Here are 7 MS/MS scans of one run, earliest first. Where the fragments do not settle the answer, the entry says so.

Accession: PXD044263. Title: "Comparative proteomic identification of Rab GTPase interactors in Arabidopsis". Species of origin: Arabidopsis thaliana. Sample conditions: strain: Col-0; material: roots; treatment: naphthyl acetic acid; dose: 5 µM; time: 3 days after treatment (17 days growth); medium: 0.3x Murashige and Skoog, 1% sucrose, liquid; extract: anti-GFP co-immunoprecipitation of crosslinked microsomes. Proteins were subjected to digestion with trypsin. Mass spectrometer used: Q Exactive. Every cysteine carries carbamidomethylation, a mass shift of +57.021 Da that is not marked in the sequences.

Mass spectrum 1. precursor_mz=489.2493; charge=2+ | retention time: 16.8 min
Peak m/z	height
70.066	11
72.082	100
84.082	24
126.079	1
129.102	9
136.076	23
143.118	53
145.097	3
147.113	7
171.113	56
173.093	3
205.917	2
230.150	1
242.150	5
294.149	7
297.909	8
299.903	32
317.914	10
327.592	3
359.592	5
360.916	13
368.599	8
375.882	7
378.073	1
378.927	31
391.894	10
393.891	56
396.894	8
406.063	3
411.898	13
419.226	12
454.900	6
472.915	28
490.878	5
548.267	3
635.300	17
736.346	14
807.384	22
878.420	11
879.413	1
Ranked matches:
#1 VAATSESNAK - 0.99
Matched intensity: 54%; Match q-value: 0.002; Order not shown by the fragments: S7-A9
Identified fragments:
72.082 immonium V
84.082 immonium K-NH3
129.102 y1-H2O
143.118 a2
145.097 int AT-CO
147.113 y1
171.113 b2
173.093 int AT
242.150 b3
419.226 y4
548.267 y5
635.300 y6
736.346 y7
807.384 y8
878.420 y9

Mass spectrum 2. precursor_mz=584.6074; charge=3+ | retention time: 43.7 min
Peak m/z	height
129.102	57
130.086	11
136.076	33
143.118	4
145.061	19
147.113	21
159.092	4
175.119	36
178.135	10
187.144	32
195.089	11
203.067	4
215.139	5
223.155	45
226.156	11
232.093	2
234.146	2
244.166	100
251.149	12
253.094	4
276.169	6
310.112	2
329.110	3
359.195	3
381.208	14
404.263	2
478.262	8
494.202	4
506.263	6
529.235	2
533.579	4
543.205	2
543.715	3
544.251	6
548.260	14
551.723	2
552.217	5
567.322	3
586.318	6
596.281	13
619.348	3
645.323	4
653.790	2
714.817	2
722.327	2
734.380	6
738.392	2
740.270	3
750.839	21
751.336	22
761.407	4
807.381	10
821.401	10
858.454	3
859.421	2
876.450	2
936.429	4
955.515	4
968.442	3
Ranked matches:
#1 HIGHDEWDVAMERR isolated at M+1 - 0.99
Matched intensity: 30%; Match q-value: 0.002; Order not shown by the fragments: E6-W7, V9-R13
Identified fragments:
159.092 immonium W
175.119 y1
223.155 a2
251.149 b2
310.112 int GHD
381.208 y6++
596.281 y9++
645.323 y5-NH3
653.790 y10++
722.327 y11++
750.839 y12++
751.336 y12++ iso1
761.407 y6
807.381 y13++
859.421 y7-NH3
876.450 y7

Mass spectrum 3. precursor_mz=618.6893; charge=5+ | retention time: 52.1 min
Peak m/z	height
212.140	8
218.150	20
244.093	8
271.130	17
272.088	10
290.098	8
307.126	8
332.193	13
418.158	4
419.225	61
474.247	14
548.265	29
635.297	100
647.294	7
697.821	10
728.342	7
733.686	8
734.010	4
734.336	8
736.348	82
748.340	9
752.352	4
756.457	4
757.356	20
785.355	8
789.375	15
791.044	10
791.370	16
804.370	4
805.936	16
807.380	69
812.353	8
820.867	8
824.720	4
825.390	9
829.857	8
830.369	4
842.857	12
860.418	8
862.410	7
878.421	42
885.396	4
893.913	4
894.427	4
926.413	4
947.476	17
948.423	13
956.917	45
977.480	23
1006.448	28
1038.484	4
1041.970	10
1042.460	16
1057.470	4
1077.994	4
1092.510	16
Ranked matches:
#1 SISSDQTTANANIKEGQTIDVAATSESNAK with a calcium ion in place of two protons (+37.947 Da) (unlocalised) - 0.90
Identified fragments:
218.150 y2
244.093 int DQ
272.088 int SSD-H2O
290.098 int SSD
332.193 y3
418.158 int SSDQ
419.225 y4
548.265 y5
635.297 y6
733.686 y21+++
736.348 y7
757.356 y22+++
789.375 y8-H2O
791.044 y23+++
807.380 y8
820.867 y16-H2O++
824.720 y24+++
829.857 y16++
860.418 y9-H2O
878.421 y9
885.396 y17-NH3++
893.913 y17++
977.480 y10
1092.510 y11

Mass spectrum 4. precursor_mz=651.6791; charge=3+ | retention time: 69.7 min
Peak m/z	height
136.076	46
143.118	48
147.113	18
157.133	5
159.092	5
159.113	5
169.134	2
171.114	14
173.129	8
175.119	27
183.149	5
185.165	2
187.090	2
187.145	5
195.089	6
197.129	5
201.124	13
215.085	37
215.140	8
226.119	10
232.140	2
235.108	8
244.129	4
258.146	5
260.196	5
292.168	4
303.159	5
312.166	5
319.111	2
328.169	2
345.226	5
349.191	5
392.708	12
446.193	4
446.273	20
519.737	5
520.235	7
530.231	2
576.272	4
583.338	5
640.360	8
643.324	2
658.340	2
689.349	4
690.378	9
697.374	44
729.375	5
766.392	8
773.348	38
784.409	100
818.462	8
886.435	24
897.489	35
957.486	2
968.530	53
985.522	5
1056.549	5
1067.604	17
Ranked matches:
#1 (+26)-MGLSDKDIVALSGGHTLGR - 0.90
Matched intensity: 77%; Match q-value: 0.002; Order not shown by the fragments: M1-G2, S4-D5, K6-D7
Identified fragments:
143.118 int GL-CO
171.114 int GL
173.129 int LS-CO
175.119 y1
187.090 a2
187.145 int TL-CO
195.089 int GH
197.129 int TL-H2O
201.124 int LS
215.085 b2
215.140 int TL
232.140 y2
244.129 int DK
258.146 int GLS
292.168 y5++
312.166 y6-NH3++
328.169 b3
345.226 y3
349.191 y7++
392.708 y8++
446.273 y4
530.231 b5
583.338 y5
640.360 y6
697.374 y7
766.392 y8-H2O
773.348 b7
784.409 y8
886.435 b8
897.489 y9
968.530 y10
1056.549 b10
1067.604 y11

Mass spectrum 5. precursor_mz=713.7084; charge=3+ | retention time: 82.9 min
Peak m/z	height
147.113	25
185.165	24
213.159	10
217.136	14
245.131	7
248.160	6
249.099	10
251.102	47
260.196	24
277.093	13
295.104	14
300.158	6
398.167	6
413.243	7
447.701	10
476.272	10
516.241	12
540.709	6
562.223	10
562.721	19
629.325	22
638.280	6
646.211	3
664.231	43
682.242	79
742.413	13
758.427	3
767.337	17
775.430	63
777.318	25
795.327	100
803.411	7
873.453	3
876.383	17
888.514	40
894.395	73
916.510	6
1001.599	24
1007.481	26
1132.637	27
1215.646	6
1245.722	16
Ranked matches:
#1 (ac)-DHADSNIVIMLIGNKTDLK - 0.90
Matched intensity: 79%; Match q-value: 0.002; Order not shown by the fragments: D1-H2, A3-N6, G13-K15, T16-D17
Identified fragments:
147.113 y1
185.165 int IV-CO
213.159 int IV
217.136 int IM-CO
245.131 int IM
260.196 y2
277.093 b2-H2O
295.104 b2
398.167 b7++
447.701 b8++
476.272 y4
664.231 b6-H2O
682.242 b6
767.337 a7
775.430 y7
777.318 b7-H2O
795.327 b7
876.383 b8-H2O
888.514 y8
894.395 b8
1001.599 y9
1007.481 b9
1132.637 y10
1245.722 y11

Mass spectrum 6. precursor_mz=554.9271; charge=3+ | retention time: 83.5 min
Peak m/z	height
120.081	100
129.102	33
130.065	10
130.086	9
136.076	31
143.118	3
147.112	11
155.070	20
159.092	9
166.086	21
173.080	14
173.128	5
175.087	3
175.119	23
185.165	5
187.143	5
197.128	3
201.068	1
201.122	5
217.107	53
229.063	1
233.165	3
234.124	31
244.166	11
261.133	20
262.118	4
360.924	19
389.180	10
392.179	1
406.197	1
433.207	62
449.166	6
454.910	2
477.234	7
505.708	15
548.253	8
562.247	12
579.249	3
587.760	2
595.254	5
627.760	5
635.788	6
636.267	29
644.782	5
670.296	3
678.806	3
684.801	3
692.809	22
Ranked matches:
#1 NFLVGGAEKDSDIIF plus a calcium ion in place of two protons (+37.947 Da), site not determined - 0.40
#2 other - 0.60
Identified fragments:
120.081 immonium F
166.086 y1
234.124 a2
262.118 b2
595.254 y11++
627.760 b12-NH3++
635.788 y12-H2O++
636.267 b12++
644.782 y12++
692.809 b13++

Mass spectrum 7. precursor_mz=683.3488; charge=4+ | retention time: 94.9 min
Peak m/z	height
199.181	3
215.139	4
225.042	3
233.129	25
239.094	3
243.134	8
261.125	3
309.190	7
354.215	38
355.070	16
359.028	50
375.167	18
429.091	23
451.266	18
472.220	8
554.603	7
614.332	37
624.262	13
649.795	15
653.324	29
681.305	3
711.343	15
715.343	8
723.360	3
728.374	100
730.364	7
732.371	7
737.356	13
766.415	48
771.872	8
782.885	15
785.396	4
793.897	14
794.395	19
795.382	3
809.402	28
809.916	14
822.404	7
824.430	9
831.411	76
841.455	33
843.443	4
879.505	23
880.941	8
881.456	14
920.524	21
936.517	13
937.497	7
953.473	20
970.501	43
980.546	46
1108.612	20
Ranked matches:
#1 KGPAPYNLEVPTYSFLEENKLLIG + a potassium ion in place of a proton (+37.956 Da) (site open) - 0.40
#2 other - 0.60
Identified fragments:
215.139 int LE-CO
233.129 int PY-CO
243.134 int LE
261.125 int PY
354.215 b4
375.167 int PYN
451.266 b5
614.332 b6
711.343 b7-NH3
723.360 y12-H2O++
728.374 b7
732.371 y12++
782.885 y13++
822.404 y14-H2O++
824.430 y7
831.411 y14++
841.455 b8
880.941 y15++
953.473 y8
970.501 b9